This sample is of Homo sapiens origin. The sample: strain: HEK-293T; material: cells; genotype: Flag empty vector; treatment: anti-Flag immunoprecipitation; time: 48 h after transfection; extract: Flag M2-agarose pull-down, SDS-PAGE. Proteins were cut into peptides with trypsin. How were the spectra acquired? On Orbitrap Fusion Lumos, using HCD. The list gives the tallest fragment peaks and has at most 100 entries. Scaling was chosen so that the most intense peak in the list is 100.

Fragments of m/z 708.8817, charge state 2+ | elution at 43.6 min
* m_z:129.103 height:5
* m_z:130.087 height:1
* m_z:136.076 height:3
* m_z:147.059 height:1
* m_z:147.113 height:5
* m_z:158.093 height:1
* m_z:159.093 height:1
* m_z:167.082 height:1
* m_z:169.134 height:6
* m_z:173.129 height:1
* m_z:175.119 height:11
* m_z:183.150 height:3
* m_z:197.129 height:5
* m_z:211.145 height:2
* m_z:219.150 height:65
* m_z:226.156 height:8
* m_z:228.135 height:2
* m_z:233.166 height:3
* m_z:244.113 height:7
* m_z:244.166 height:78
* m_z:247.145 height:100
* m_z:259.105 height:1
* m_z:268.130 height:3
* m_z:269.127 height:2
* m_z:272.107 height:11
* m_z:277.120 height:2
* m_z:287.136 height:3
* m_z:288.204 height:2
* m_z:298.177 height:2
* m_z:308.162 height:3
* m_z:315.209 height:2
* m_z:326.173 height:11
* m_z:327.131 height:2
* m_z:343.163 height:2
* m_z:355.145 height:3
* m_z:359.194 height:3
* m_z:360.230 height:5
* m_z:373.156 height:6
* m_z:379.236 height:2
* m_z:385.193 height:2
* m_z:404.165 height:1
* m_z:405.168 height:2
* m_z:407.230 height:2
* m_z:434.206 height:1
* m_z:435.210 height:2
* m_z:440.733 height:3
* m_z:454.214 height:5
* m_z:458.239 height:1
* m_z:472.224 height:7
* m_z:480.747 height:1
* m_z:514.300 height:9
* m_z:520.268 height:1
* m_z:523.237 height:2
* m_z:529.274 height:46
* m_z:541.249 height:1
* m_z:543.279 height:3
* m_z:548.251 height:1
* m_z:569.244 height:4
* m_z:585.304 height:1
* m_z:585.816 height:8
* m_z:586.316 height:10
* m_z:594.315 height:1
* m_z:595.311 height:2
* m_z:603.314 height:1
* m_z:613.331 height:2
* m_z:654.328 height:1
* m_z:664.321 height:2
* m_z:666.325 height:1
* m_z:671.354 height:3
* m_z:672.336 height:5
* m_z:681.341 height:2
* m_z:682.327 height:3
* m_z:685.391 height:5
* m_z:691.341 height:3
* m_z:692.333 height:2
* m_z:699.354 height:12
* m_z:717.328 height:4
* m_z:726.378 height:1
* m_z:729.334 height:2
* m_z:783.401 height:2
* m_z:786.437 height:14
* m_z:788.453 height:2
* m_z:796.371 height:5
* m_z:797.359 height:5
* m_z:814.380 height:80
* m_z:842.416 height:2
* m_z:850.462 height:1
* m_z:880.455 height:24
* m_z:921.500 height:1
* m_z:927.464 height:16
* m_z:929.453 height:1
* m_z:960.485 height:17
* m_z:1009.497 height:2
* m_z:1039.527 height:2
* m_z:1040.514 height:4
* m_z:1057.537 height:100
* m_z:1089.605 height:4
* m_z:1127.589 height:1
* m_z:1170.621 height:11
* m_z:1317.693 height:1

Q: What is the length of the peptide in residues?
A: Peptide length = 12 residues.

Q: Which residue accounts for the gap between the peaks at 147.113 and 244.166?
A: A residue mass of 97.053, that of proline (P), matches the observed gap of 97.053.

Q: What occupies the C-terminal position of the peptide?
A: Lysine, written K.

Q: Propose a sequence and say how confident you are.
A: VFLPC[+71.0371]TVNLDPK (0.90)

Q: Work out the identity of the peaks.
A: [(129.103, "y1-H2O+"), (130.087, "y1-NH3+"), (147.113, "y1+"), (183.150, "int. LP-CO"), (211.145, "int. LP"), (219.150, "a2+"), (226.156, "y2-H2O+"), (228.135, "int. NL"), (244.113, "int. PC[+71.0371]-CO"), (244.166, "y2+"), (247.145, "b2+"), (272.107, "int. PC[+71.0371]"), (326.173, "int. LDP"), (343.163, "int. NLD"), (355.145, "int. PC[+71.0371]T-H2O"), (359.194, "y3+"), (360.230, "b3+"), (373.156, "int. PC[+71.0371]T"), (385.193, "int. LPC[+71.0371]"), (472.224, "int. PC[+71.0371]TV"), (480.747, "y8++"), (520.268, "y9-H2O++"), (529.274, "y9++"), (585.816, "y10++"), (586.316, "y5+"), (685.391, "y6+"), (699.354, "int. PC[+71.0371]TVNL"), (786.437, "y7+"), (960.485, "y8+"), (1039.527, "y9-H2O+"), (1040.514, "y9-NH3+"), (1057.537, "y9+"), (1170.621, "y10+"), (1317.693, "y11+")]

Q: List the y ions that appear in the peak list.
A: y1, y2, y3, y5, y6, y7, y8, y9, y10 and y11.

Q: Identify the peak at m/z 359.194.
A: Peak at m/z 359.194, assigned y3+: the last 3 residues (DPK), charge 1+.